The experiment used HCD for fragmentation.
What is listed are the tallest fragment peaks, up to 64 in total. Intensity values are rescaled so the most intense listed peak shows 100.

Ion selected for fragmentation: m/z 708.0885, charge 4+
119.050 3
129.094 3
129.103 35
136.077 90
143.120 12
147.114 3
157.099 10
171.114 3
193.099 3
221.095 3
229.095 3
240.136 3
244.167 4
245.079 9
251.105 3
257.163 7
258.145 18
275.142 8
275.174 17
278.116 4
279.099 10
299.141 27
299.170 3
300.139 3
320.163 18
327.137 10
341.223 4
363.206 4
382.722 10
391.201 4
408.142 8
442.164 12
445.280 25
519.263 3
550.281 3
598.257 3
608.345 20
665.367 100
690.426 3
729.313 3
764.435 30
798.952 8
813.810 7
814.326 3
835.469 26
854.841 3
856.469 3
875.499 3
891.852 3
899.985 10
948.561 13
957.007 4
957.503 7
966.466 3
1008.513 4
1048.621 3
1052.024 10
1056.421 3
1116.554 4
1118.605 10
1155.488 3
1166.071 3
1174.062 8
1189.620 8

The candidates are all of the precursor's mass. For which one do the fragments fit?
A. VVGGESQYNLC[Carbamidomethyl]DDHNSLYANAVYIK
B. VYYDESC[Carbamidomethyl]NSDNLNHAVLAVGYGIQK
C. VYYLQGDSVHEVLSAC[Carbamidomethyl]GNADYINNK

Chosen: B (VYYDESC[Carbamidomethyl]NSDNLNHAVLAVGYGIQK). The b and y ions that match come to 1 for A, 13 for B and 1 for C.

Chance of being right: 99%
Annotated peaks: y1 (147.114) | y2 (275.174) | y4 (445.280) | y5 (608.345) | y6 (665.367) | y7 (764.435) | y7++ (382.722) | y8 (835.469) | y9 (948.561) | y15++ (798.952) | y16++ (856.469) | y17++ (899.985) | y18++ (957.007) | y1-H2O (129.103) | y2-H2O (257.163) | y2-NH3 (258.145) | AV-CO internal (143.120) | VG internal (157.099) | AV internal (171.114) | GY-CO internal (193.099) | GY internal (221.095) | DE internal (245.079) | YD-CO internal (251.105) | GYG internal (278.116) | YD internal (279.099) | YY-CO internal (299.141) | VGY internal (320.163) | YY internal (327.137) | LAVG internal (341.223) | AVGY internal (391.201) | YDE internal (408.142) | YYD internal (442.164) | Imm-Y (136.077) | y18++ M+1 (957.503)